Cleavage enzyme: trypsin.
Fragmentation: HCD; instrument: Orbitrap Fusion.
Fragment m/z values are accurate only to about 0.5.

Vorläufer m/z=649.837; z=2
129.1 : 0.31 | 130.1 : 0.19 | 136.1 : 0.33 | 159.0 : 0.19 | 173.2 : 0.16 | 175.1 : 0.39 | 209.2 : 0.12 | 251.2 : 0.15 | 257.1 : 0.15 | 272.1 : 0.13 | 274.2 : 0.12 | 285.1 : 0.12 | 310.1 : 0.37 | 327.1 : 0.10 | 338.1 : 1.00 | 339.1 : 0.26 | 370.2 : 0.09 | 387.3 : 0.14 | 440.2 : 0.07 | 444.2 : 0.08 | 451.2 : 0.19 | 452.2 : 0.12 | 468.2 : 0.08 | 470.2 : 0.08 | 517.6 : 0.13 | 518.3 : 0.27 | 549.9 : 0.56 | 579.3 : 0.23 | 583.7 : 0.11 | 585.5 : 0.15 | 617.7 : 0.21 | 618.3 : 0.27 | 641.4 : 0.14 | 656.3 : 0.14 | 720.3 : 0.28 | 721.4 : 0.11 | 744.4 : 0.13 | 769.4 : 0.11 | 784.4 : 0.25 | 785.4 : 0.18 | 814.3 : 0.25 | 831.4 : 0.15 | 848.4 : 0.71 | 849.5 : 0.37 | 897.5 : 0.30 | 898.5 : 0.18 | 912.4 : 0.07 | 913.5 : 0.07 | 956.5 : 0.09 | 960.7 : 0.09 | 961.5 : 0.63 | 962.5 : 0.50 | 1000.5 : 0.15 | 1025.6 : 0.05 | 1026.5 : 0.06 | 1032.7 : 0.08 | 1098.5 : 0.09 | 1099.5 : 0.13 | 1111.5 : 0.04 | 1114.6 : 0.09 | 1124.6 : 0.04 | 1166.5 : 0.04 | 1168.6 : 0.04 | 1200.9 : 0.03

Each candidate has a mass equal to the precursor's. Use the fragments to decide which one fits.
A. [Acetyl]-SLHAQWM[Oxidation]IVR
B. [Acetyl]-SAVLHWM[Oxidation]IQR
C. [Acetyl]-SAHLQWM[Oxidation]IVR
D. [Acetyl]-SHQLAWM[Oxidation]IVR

Select C ([Acetyl]-SAHLQWM[Oxidation]IVR). For the b and y ions, the match counts are 12 for A, 6 for B, 16 for C and 11 for D.

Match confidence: 90%
Alternative assignments: [Acetyl]-SAHLQW[Oxidation]MIVR (prob. 10%)
Identified fragments (first sequence): 159.0 is imm. W, 173.2 is a2+, 175.1 is y1+, 274.2 is y2+, 310.1 is a3+, 338.1 is b3+, 370.2 is y3-NH3+, 387.3 is y3+, 451.2 is b4+, 549.9 is y8++, 579.3 is b5+, 585.5 is y9++, 720.3 is y5+, 721.4 is y5+ isotope, 831.4 is y6-NH3+, 848.4 is y6+, 849.5 is y6+ isotope, 912.4 is b7+, 961.5 is y7+, 1025.6 is b8+, 1098.5 is y8+, 1124.6 is b9+